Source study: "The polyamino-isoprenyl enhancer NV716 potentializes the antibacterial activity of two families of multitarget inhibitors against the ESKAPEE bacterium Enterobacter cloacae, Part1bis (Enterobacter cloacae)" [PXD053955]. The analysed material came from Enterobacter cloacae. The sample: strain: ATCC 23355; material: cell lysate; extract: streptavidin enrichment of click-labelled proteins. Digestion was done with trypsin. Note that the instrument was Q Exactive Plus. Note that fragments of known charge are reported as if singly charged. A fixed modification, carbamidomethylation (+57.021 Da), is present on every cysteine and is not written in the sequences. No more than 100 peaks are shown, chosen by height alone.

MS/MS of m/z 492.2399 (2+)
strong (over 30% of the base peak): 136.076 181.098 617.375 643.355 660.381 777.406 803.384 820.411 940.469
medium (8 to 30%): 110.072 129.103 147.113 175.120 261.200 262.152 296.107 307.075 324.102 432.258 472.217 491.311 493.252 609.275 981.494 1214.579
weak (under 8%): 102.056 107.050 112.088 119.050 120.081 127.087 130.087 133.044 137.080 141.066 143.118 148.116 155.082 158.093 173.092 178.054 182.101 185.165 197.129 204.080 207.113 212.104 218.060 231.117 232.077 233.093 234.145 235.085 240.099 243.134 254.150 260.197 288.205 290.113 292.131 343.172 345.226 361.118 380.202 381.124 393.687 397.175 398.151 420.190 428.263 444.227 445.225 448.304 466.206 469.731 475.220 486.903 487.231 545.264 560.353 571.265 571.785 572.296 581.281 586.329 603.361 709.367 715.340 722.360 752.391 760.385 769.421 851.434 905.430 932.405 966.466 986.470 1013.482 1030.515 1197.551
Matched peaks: 175.120 y1 +R, 288.205 y2 +L, 345.226 y3 +G, 432.258 y4 +S, 603.361 y5 +K(+43.01), 660.381 y6 +G, 820.411 y7 +C, 324.102 b2 +YC, 381.124 b3 +G, 158.093 y1-NH3, 586.329 y5-NH3, 643.355 y6-NH3, 803.384 y7-NH3, 296.107 a2, 218.060 CG internal, 112.088 immonium R-NH3, 133.044 immonium C(cam), 136.076 immonium Y, 137.080 immonium Y M+1
Rank 1: YCGK(+43.01)SGLR (strong)
PTMs: carbamylation on K4
Elemental formula: C40H66N14O13S
Calculated monoisotopic mass: 982.4654 Da
Precursor error: -0.2 ppm
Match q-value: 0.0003
Order taken from the database: none